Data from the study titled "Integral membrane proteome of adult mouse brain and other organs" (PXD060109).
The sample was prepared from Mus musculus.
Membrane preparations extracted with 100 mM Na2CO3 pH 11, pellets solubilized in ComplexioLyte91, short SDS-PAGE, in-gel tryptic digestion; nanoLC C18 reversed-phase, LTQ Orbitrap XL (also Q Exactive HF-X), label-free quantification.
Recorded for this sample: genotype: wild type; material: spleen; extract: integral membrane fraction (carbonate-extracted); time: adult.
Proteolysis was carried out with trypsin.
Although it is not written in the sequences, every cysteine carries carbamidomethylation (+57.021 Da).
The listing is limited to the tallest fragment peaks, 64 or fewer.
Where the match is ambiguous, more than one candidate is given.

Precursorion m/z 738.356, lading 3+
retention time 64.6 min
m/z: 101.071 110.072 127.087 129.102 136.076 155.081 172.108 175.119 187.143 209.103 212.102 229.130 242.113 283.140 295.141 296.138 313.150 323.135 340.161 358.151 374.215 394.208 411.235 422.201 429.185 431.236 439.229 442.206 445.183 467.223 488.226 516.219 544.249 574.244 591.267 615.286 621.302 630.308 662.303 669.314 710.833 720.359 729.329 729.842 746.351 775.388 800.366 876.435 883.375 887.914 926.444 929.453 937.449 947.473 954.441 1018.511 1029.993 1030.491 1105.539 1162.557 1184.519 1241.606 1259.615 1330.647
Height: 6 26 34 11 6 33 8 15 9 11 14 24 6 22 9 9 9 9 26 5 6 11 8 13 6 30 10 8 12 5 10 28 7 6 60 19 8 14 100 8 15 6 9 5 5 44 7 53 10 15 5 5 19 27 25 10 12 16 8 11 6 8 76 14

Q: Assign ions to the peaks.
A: immonium Q (101.071), immonium H (110.072), a2 (127.087), immonium Y (136.076), b2 (155.081), y1 (175.119), int HA (209.103), b3 (212.102), y2-NH3 (229.130), int PGS (242.113), int PGQ (283.140), y6²⁺ (296.138), int APGS (313.150), b4-NH3 (323.135), b4 (340.161), int GYH (358.151), y4 (374.215), a5 (411.235), b5-NH3 (422.201), int GYHA (429.185), y5 (431.236), b5 (439.229), b9²⁺ (442.206), int SGYH (445.183), y6-NH3 (574.244), y6 (591.267), y14-H2O²⁺ (621.302), y14²⁺ (630.308), y7 (662.303), b15²⁺ (669.314), b16-H2O²⁺ (710.833), b8 (746.351), y8 (775.388), y9 (876.435), y19²⁺ (887.914), a10 (926.444), y10-H2O (929.453), y20²⁺ (937.449), y10 (947.473), b10 (954.441), y11 (1018.511), y22²⁺ (1029.993), y22²⁺+i (1030.491), y12 (1105.539), y13 (1162.557), y14-H2O (1241.606), y14 (1259.615), y15 (1330.647)

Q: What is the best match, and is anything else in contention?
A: GPGQVSGYHAPGSAATLACGGAAR
Chance of being right: 0.99

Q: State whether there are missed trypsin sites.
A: None were missed.

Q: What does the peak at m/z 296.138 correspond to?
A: The peak at m/z 296.138 is y6²⁺: the last 6 residues (CGGAAR), charge 2+.